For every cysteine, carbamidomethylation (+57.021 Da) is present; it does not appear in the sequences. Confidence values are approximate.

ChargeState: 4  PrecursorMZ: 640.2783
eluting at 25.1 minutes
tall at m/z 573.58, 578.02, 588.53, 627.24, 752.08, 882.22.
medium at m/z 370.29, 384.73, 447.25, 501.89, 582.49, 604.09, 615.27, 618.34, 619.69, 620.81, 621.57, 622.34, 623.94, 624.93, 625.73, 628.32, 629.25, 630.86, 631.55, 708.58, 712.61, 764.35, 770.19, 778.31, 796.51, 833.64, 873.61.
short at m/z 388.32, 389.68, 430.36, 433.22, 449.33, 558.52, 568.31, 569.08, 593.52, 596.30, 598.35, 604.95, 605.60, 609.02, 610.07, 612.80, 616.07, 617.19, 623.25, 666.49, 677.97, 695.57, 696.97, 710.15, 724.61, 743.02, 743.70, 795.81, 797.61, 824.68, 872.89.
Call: SYHSSAYPYSSSHTYNNYHHR (0.99)
Chemical formula: C113H148N34O36
Intensity explained: 39%
Species: Saccharomyces cerevisiae
Ion assignments:
mz,ion
388.32,b3
447.25,b8^2 or a4
449.33,y3
573.58,b15^3
588.53,y14^3
615.27,b6-H2O
695.57,y17^3
708.58,y11^2
724.61,y18^3
752.08,y12^2
778.31,b14^2 or b7-H2O
796.51,b7
797.61,b7 M+1
833.64,y13^2
882.22,y14^2

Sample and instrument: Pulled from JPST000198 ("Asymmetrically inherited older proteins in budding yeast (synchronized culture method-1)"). The sample under study is from Saccharomyces cerevisiae. Conditions of this sample: material: daughter cells; treatment: alpha-factor synchronization; time: one cell cycle after G1 release; fraction: fraction 21. The digesting enzyme was trypsin. Data were collected on LTQ Orbitrap. Expect fragment mass errors of up to 0.5 m/z.